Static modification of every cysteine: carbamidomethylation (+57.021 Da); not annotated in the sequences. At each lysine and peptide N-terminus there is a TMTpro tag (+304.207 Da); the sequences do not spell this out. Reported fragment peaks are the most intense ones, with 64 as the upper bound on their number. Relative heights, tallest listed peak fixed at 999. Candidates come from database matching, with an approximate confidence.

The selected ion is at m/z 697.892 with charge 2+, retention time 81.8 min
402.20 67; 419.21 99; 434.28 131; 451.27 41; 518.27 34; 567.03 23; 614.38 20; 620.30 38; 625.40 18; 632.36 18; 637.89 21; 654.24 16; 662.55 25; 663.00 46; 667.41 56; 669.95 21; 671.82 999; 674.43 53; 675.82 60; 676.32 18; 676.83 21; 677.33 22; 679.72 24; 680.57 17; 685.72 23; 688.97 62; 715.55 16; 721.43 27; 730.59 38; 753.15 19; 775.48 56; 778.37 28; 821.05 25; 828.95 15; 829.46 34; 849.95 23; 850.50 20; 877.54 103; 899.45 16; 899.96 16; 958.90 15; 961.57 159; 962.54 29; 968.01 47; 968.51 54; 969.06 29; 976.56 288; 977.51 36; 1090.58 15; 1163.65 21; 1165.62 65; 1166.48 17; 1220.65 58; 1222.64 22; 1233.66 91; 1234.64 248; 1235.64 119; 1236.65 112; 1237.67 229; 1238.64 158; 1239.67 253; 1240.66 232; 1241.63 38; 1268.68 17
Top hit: EWTGVVPFR
How sure: 0.99
Theoretical neutral mass: 1393.7679 Da
Bond coverage: 7 of 8
Protein match: Serine phosphatase RsbU, regulator of sigma subunit (KY5_5192, A0A291QEI0)
Protein positions: 121-129
Residues the ladder does not order: P7-F8
Fragment annotation:
402.20 67 <y3-NH3>; 419.21 99 <y3>; 434.28 131 <b1>; 451.27 41 <?>; 518.27 34 <y4>; 567.03 23 <?>; 614.38 20 <?>; 620.30 38 <b2>; 625.40 18 <?>; 632.36 18 <?>; 637.89 21 <?>; 654.24 16 <?>; 662.55 25 <?>; 663.00 46 <?>; 667.41 56 <?>; 669.95 21 <?>; 671.82 999 <?>; 674.43 53 <y6>; 675.82 60 <?>; 676.32 18 <?>; 676.83 21 <?>; 677.33 22 <?>; 679.72 24 <?>; 680.57 17 <?>; 685.72 23 <?>; 688.97 62 <p-H2O++>; 715.55 16 <?>; 721.43 27 <b3>; 730.59 38 <?>; 753.15 19 <?>; 775.48 56 <y7>; 778.37 28 <b4>; 821.05 25 <?>; 828.95 15 <?>; 829.46 34 <?>; 849.95 23 <?>; 850.50 20 <?>; 877.54 103 <b5>; 899.45 16 <?>; 899.96 16 <?>; 958.90 15 <?>; 961.57 159 <y8>; 962.54 29 <y8 isotope>; 968.01 47 <?>; 968.51 54 <?>; 969.06 29 <?>; 976.56 288 <b6>; 977.51 36 <b6 isotope>; 1090.58 15 <?>; 1163.65 21 <?>; 1165.62 65 <?>; 1166.48 17 <?>; 1220.65 58 <b8>; 1222.64 22 <?>; 1233.66 91 <?>; 1234.64 248 <?>; 1235.64 119 <?>; 1236.65 112 <?>; 1237.67 229 <?>; 1238.64 158 <?>; 1239.67 253 <?>; 1240.66 232 <?>; 1241.63 38 <?>; 1268.68 17 <?>

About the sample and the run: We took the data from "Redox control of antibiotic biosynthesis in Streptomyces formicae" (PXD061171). Sample from Streptomyces formicae. Experimental condition: material: whole-cell biomass; medium: SFM agar; time: 5 days growth. Protease for the digest: trypsin. Instrument: Orbitrap Eclipse, CID. Fragment tolerance: 0.5 m/z.